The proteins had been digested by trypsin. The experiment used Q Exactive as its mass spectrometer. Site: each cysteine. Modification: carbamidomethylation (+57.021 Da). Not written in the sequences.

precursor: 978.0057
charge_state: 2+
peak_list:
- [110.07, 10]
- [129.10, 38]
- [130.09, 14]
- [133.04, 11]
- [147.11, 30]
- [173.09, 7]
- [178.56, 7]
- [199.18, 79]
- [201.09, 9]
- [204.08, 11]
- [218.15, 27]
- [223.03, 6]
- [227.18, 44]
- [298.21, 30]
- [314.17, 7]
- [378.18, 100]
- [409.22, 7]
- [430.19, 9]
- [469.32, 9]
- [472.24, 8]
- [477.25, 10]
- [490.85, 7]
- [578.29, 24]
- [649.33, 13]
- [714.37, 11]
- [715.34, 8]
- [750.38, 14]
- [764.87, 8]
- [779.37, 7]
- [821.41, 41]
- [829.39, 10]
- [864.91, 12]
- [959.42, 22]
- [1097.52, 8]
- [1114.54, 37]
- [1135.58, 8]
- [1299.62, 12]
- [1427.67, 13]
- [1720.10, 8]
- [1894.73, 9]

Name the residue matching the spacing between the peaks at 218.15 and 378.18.
A gap of 160.03 fits cysteine (C) with carbamidomethylation, residue mass 160.03.

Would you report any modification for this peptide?
None to report.

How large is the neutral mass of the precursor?
M = (m/z − 1.00728) × 2 = 1953.997 Da.

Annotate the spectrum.
147.11 y1
218.15 y2
378.18 y3
477.25 y4
578.29 y5
649.33 y6
750.38 y7
821.41 y8
1299.62 y13
714.37 y15^2+
764.87 y16^2+
829.39 y17^2+
864.91 y18^2+
227.18 b2
298.21 b3
129.10 y1-H2O
130.09 y1-NH3
1097.52 y11-NH3
199.18 a2
173.09 AT internal
201.09 AE internal
314.17 IAE internal
110.07 immonium H
133.04 immonium C(cam)

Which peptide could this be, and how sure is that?
  IIAETGAGQHGVATATVCAK [99%]

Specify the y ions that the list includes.
y1, y2, y3, y4, y5, y6, y7, y8, y13, y15, y16, y17 and y18.

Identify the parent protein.
Tryptophan synthase (trp-3, P13228), residues 411 to 430.